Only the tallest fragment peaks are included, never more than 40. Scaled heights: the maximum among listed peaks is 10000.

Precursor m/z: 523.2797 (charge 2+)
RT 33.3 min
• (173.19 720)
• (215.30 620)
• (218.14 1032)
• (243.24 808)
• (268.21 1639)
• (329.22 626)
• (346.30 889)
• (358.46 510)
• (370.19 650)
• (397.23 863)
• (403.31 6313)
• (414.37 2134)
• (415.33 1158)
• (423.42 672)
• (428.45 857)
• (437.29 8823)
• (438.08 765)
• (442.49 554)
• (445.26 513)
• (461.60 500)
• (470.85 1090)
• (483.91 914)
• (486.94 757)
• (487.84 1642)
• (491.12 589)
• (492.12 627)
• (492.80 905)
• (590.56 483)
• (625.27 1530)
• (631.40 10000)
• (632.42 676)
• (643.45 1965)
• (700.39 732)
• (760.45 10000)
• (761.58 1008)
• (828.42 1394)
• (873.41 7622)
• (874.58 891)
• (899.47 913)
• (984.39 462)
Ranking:
1) (+57.02)-DLEEVKQK: leaning
2) D(+57.02)LEEVKQK: doubtful
Localization is not certain.
Peaks accounted for (top candidate): 403.31: y3; 631.40: y5; 760.45: y6; 873.41: y7; 437.29: y7^2+; 173.19: b1; 643.45: b5; 899.47: b7; 428.45: y7-H2O^2+; 268.21: b2-H2O; 397.23: b3-H2O; 625.27: b5-H2O; 632.42: y5 isotope; 761.58: y6 isotope; 874.58: y7 isotope

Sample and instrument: The specimen is from Mus musculus. Experimental condition: material: heart ventricle lysate; treatment: no antibody (beads only). Peptides were produced with trypsin as the protease. The peptide ions were fragmented by CID; the mass spectrometer was LTQ Orbitrap Discovery. Fragment tolerance: 0.5 m/z.